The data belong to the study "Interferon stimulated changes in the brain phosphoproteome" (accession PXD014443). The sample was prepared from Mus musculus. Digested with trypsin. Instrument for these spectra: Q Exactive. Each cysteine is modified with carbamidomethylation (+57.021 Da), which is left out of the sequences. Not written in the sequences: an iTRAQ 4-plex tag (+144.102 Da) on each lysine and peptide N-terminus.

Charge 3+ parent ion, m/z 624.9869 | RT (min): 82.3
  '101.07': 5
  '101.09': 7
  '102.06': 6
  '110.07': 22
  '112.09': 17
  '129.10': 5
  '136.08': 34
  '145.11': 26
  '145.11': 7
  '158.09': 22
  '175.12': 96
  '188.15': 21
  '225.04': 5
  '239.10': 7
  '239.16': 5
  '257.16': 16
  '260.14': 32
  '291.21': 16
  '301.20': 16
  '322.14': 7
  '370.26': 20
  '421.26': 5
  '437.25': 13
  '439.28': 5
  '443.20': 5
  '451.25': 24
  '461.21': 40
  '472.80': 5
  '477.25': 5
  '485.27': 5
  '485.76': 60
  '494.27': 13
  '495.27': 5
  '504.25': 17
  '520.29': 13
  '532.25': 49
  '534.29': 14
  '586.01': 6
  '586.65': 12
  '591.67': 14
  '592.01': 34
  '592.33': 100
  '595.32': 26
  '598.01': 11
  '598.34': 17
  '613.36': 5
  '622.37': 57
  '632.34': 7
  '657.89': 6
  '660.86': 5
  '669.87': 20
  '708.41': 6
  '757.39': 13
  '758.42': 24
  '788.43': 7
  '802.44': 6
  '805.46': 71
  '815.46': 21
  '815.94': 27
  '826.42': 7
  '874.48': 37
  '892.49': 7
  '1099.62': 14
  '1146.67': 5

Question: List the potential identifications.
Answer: DSNAPKS[Phospho]PLTGYVR
Conf.: very high

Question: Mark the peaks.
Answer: y_1 175.12, y_3 437.25, y_4 494.27, y_5 595.32, y_6 708.41, y_7 805.46, b_1 260.14, b_3 461.21, b_4 532.25, b_6^2+ 451.25, y_1-17 158.09, y_2-17 257.16, y_4-17 477.25, y_7-17 788.43, y_8-98 874.48, y_9-98 1146.67, y_10-98^2+ 622.37, y_11-98^2+ 657.89, y_13-98^2+ 758.42, b_3-18 443.20, b_7-98^2+ 485.76, b_8-98^2+ 534.29, b_11-98^2+ 669.87, a_4 504.25, p-98^3+ 592.33, internal TGY 322.14, internal PK 370.26, imm(R-17) 112.09, imm(Y) 136.08, whole tag 145.11

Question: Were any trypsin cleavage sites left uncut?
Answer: The number of missed sites is 1: after K6.

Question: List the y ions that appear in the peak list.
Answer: y1, y3, y4, y5, y6 and y7.

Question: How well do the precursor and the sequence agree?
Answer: The theoretical m/z is 624.9868, which gives an error of +0.1 ppm.